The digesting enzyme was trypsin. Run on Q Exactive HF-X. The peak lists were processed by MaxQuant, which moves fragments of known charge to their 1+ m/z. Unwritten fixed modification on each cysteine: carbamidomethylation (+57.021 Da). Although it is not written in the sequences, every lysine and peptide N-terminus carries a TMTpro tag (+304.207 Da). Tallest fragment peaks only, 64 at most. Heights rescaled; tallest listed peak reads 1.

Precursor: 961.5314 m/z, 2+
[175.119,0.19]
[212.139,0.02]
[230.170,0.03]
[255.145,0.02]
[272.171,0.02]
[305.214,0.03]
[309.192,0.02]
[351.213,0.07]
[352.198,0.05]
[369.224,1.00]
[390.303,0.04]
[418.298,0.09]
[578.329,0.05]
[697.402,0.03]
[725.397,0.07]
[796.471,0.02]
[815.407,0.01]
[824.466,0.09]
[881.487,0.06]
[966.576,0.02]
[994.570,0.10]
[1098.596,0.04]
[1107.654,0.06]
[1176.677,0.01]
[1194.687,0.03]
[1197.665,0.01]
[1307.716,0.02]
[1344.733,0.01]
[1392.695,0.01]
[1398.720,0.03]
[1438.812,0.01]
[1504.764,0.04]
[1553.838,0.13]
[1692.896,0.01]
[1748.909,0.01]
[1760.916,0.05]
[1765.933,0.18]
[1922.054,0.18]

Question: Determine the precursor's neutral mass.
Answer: Using (m/z − 1.00728) × 2, the mass is 1921.048 Da.

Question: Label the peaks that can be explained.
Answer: 175.119 (y1 +R) | 272.171 (y2 +P) | 369.224 (y3 +P) | 815.407 (y7) | 1098.596 (y10 +GLI) | 1197.665 (y11 +V) | 1344.733 (y12 +F) | 1504.764 (y13 +C) | 418.298 (b1 +L) | 578.329 (b2 +C) | 725.397 (b3 +F) | 824.466 (b4 +V) | 881.487 (b5 +G) | 994.570 (b6 +L) | 1107.654 (b7 +I) | 1194.687 (b8 +S) | 1438.812 (b10 +MI) | 1553.838 (b11 +D) | 255.145 (y2-NH3) | 351.213 (y3-H2O) | 352.198 (y3-NH3) | 1176.677 (b8-H2O) | 1307.716 (b9-H2O) | 390.303 (a1) | 697.402 (a3) | 796.471 (a4) | 966.576 (a6) | 1922.054 (p) | 305.214 (cleaved tag)

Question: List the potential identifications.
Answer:
* LCFVGLISMIDPPR 99%